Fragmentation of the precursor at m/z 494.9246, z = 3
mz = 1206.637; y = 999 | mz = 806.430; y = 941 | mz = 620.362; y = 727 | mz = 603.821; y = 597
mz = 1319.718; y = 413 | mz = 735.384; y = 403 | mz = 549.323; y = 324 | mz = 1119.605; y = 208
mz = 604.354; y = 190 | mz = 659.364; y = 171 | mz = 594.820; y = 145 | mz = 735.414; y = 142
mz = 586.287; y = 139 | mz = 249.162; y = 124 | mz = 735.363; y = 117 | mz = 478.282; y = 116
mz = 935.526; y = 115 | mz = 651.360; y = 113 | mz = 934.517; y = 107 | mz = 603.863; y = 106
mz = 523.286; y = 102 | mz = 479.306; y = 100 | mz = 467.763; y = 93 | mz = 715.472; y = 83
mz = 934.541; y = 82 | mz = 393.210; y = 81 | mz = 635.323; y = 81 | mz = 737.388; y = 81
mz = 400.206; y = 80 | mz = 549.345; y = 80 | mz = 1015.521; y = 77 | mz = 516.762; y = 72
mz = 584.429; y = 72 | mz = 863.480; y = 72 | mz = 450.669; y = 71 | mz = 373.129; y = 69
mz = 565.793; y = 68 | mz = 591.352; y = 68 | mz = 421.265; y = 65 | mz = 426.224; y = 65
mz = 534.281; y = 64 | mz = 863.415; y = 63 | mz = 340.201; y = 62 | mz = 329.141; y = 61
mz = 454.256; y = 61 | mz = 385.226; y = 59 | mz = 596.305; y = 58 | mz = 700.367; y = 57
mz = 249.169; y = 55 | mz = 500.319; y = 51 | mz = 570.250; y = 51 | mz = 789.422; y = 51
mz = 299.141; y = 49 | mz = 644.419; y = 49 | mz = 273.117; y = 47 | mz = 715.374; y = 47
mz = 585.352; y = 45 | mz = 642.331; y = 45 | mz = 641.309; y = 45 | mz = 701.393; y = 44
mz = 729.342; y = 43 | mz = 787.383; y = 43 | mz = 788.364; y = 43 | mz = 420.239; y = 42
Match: YLSGQKADAAGFVR (prob. 99%)
Chemical formula: C66H103N19O20
Intensity explained: 65%
Bonds covered: 10 of 13
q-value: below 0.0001
Neutral mass: 1481.752 Da
Order not shown by the fragments: G4-Q5, F12-R14
Explained peaks:
421.27 → y3
478.28 → y4
549.32 → y5
620.36 → y6
735.38 → y7
806.43 → y8
934.52 → y9
467.76 → y9^2
1119.61 → y11
1206.64 → y12
603.82 → y12^2
1319.72 → y13
523.29 → y10-17^2
594.82 → y12-18^2
651.36 → y13-18^2
659.36 → b6-18
596.31 → b12-18^2
249.16 → a2
385.23 → int(GQKA)
935.53 → y9+i

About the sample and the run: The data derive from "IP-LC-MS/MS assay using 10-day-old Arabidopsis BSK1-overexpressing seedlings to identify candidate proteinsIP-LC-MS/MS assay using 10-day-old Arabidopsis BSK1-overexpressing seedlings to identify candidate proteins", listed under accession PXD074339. This sample is of Arabidopsis thaliana origin. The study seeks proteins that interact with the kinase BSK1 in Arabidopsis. Sample details: material: seedlings; time: 10 days; extract: anti-GFP immunoprecipitation. Digestion enzyme: trypsin. Note that the data were acquired on timsTOF Pro with CID fragmentation.